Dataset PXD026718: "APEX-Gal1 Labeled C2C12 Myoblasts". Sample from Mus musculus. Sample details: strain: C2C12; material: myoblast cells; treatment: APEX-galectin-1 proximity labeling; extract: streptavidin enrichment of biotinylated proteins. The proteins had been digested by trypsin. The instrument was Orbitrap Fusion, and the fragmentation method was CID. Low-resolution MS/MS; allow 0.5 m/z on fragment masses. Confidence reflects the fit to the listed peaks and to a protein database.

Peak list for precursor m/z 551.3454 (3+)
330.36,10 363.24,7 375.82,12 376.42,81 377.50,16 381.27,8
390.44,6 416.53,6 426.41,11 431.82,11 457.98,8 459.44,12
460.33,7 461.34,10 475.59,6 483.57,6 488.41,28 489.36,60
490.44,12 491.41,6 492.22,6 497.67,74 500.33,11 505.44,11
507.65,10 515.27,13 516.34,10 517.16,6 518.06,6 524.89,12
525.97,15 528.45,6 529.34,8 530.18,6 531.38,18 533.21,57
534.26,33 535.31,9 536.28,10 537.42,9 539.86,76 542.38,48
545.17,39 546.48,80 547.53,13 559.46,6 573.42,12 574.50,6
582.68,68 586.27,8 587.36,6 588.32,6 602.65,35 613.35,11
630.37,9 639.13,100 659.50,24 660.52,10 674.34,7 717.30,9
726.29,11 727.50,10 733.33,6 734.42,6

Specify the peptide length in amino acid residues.
10 amino acid residues.

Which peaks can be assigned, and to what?
376.42 (y1), 377.50 (y1 isotope), 461.34 (a2), 489.36 (y2 or b2), 497.67 (b6 2+), 525.97 (y7 2+), 528.45 (y3-H2O), 546.48 (y3), 547.53 (y3 isotope), 582.68 (y8 2+ or b8 2+), 639.13 (b9 2+), 659.50 (y4), 660.52 (y4 isotope)

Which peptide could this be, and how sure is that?
* MK[TMT6plex]LDYILGLK[TMT6plex] | good

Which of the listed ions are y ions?
y1, y3, y4 and y7.

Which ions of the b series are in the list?
b6 and b9.

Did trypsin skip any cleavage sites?
Number missed: 1, directly after K2.

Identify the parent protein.
Small ribosomal subunit protein uS4 (Rps9, Q6ZWN5), residues 92 to 101.